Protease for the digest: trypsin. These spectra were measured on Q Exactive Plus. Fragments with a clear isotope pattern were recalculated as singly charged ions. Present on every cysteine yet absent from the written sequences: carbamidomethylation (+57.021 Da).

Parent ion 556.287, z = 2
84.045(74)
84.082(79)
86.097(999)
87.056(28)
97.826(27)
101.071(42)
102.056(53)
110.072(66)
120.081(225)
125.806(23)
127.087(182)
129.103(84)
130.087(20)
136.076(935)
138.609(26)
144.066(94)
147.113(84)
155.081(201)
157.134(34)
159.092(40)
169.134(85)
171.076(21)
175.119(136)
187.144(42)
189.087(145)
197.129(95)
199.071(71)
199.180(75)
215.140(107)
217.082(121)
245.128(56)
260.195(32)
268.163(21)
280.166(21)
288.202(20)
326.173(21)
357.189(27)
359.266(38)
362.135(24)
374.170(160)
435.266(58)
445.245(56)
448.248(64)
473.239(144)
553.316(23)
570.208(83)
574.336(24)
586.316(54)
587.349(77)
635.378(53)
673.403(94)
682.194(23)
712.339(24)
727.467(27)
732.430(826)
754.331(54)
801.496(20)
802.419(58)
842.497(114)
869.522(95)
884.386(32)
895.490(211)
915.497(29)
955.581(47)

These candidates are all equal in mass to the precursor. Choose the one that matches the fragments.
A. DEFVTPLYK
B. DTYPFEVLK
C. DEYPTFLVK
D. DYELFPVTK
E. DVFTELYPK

Best fit: B
b and y ions matched in the spectrum: 1 for A, 8 for B, 2 for C, 1 for D and 1 for E.

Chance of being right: 0.99
Peak annotations:
Imm-E-H2O 84.045
Imm-K-NH3 84.082
Imm-L/I 86.097
Imm-E 102.056
Imm-F 120.081
y1-H2O 129.103
y1-NH3 130.087
Imm-Y 136.076
y1 147.113
a2 189.087
b2-H2O 199.071
b2 217.082
int. PF 245.128
y2 260.195
y3 359.266
b3-H2O 362.135
int. PFE 374.170
y7++ 448.248
int. PFEV 473.239
y5 635.378
y6 732.430
y7 895.490